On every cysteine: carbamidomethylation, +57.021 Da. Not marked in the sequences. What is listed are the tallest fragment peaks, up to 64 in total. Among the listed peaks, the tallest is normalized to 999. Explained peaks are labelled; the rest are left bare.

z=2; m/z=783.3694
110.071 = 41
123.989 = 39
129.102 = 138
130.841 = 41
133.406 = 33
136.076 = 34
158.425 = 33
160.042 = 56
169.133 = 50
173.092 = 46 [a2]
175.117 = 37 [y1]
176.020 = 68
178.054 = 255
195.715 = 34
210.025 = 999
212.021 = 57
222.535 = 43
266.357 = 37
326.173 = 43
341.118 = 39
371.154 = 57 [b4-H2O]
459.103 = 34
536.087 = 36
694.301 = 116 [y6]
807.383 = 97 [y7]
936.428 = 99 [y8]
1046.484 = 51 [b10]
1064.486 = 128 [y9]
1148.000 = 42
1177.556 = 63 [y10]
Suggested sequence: AESTIQELSSESER
How sure: 0.99
Mods: none; Molecular formula: C62H104N18O29; Precursor mass error: +1.7 ppm; Explained intensity: 24%; Bonds covered: 7 of 13; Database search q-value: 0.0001; Measured neutral mass: 1564.724 Da

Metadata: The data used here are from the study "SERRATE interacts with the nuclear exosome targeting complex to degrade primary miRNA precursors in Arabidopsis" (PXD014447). Source organism: Arabidopsis thaliana. Proteolysis was carried out with trypsin. Run on Q Exactive.